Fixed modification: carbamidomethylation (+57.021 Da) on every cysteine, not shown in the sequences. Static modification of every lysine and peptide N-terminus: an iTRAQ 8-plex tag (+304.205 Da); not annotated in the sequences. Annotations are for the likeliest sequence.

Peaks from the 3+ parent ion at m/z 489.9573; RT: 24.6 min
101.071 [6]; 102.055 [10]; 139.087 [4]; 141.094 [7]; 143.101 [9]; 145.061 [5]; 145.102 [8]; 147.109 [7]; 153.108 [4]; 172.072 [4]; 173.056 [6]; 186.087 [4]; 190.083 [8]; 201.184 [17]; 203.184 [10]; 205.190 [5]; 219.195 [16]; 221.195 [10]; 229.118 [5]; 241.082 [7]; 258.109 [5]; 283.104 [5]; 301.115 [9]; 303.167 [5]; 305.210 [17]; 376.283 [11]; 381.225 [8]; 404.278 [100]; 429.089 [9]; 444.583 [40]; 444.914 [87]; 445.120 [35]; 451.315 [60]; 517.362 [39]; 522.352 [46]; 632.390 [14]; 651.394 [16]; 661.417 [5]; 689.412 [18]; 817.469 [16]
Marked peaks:
b1	404.278
y1	451.315
y2	522.352
b2	517.362
b4	689.412
tag ion	305.210
b5	817.469
y3	651.394
b3	632.390
a1	376.283
Imm-E	102.055
internal-DGQ	301.115
y4-H2O^2	381.225
internal-DG	173.056
Imm-Q	101.071
a4	661.417
internal-QE	258.109
internal-DG-CO	145.061
internal-LD	229.118
internal-GQ	186.087
Putative peptide: VLDGQEAK
Confidence in the match: firm
Formula: C50[13C]14H110N16[15N]2O20 | Share of listed intensity explained: 57% | Cleavages seen: 7 of 7 | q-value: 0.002 | Source protein: Methylglutaconyl-CoA hydratase, mitochondrial (Auh, F1LU71) | Position in protein: 218-225

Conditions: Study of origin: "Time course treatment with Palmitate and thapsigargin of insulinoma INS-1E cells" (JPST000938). Sample from Rattus rattus. Experimental condition: material: INS-1E insulinoma cells; strain: INS-1E. Enzyme: trypsin. Spectra were recorded on LTQ Orbitrap Velos using HCD fragmentation.